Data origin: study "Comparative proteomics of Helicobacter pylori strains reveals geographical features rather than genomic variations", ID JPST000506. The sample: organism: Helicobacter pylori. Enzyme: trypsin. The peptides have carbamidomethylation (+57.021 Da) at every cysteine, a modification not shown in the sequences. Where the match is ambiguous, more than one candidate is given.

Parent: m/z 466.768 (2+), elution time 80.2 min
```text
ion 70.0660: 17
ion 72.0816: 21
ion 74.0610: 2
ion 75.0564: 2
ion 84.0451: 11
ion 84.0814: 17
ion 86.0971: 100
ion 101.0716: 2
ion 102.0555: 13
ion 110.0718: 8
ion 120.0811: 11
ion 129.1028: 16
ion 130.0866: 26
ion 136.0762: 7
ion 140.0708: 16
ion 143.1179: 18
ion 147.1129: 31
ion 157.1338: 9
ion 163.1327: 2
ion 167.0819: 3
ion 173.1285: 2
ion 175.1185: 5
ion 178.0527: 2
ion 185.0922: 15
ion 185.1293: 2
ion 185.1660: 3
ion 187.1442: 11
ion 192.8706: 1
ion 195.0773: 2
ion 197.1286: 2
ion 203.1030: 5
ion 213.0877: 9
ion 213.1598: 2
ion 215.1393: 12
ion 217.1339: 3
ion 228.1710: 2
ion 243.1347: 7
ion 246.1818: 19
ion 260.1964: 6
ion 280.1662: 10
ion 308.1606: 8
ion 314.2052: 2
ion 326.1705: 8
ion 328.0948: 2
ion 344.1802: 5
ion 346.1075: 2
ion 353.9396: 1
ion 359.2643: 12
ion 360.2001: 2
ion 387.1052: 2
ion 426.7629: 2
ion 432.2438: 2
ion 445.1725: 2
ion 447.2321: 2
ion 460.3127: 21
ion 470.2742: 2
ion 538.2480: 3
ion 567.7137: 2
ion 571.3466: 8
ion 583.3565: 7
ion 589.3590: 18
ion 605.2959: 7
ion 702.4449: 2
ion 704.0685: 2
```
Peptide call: ETLETLVK 99%
Modified residues: none; Calculated monoisotopic mass: 931.5226 Da; Intensity explained: 67%; Bond coverage: 6 of 7; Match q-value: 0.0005; Source protein: Bifunctional enzyme IspD/IspF (ispDF, A0AAE7PEU7); Position in protein: 27-34; Precursor neutral mass: 931.521 Da; Order not fixed by the main ion series: E1-T2
Peaks accounted for: imm(V) = 72.0816, imm(T) = 74.0610, imm(E-H2O) = 84.0451, imm(K-NH3) = 84.0814, imm(L/I) = 86.0971, a1 = 102.0555, y1-H2O = 129.1028, y1-NH3 = 130.0866, y1 = 147.1129, internal LV-CO = 185.1660, internal TL-CO = 187.1442, internal TL-H2O = 197.1286, a2 = 203.1030, b2-H2O = 213.0877, internal LV = 213.1598, internal TL = 215.1393, y2-H2O = 228.1710, internal LE = 243.1347, y2 = 246.1818, internal TLV = 314.2052, b3-H2O = 326.1705, b3 = 344.1802, y3 = 359.2643, y4 = 460.3127, y5-H2O = 571.3466, y5 = 589.3590, y6 = 702.4449